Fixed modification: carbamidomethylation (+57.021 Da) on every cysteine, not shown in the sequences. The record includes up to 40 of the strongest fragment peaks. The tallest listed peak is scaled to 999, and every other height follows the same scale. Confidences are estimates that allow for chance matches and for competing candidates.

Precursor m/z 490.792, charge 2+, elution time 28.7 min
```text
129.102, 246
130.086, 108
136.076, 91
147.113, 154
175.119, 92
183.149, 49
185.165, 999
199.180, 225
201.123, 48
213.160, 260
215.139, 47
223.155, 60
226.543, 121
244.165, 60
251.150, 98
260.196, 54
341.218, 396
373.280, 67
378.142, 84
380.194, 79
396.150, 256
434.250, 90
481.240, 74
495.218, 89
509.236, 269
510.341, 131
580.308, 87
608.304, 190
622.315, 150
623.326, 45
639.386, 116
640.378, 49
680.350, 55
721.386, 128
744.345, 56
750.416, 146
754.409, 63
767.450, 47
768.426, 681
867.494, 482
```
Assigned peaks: 147.113 y1, 260.196 y2, 373.280 y3, 510.341 y4, 639.386 y5, 768.426 y6, 867.494 y7, 434.250 y7^2+, 213.160 b2, 608.304 b5, 721.386 b6, 129.102 y1-H2O, 130.086 y1-NH3, 750.416 y6-H2O, 185.165 a2, 580.308 a5, 223.155 internal HI-CO, 251.150 internal HI, 378.142 internal EEH-H2O, 380.194 internal EHI, 396.150 internal EEH, 495.218 internal VEEH, 509.236 internal EEHI
Top hit: IVEEHILK
P(correct): 50%
Next best: IVEEHLLK, 50%
Leucine and isoleucine cannot be told apart here.
Neutral mass: 979.569 Da

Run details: The sample under study is from Fervidobacterium pennivorans DSM 9078. Sample details: strain: DSM 9078; genome: CP003260. Proteolysis was carried out with trypsin. Spectrometer: Orbitrap Exploris 480.